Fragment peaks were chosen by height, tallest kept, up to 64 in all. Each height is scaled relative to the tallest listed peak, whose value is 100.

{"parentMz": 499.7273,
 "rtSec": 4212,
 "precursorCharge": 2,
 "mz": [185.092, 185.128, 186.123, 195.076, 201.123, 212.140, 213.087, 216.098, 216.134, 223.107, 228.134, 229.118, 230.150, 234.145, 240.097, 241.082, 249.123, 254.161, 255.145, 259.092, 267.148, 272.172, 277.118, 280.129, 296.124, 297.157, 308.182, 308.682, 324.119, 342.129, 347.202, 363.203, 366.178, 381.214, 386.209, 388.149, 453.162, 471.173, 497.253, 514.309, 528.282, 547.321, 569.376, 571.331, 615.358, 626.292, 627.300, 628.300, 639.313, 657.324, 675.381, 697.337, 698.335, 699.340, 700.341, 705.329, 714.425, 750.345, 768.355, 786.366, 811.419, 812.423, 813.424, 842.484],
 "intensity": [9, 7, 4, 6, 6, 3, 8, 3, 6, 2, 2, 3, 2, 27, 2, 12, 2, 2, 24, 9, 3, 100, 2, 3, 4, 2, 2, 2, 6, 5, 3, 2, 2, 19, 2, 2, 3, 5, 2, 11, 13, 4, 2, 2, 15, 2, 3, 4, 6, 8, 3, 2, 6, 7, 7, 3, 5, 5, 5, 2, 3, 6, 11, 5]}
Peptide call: [-18.0106]-ETEEFFSK - 75%
Observed mass: 997.440 Da
Ion assignments:
  185.09 a2+
  195.08 b2-H2O+
  213.09 b2+
  216.13 y2-H2O+
  234.15 y2+
  324.12 b3-H2O+
  342.13 b3+
  363.20 y3-H2O+
  381.21 y3+
  453.16 b4-H2O+
  471.17 b4+
  528.28 y4+
  639.31 y5-H2O+
  657.32 y5+
  768.36 y6-H2O+
  786.37 y6+

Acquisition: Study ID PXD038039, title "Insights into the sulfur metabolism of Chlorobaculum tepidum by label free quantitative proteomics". Organism of origin: Chlorobaculum tepidum TLS. Experimental condition: material: whole cell lysate; time: 40 hours post incubation. Proteins were subjected to digestion with trypsin. Peptide fragmentation: HCD.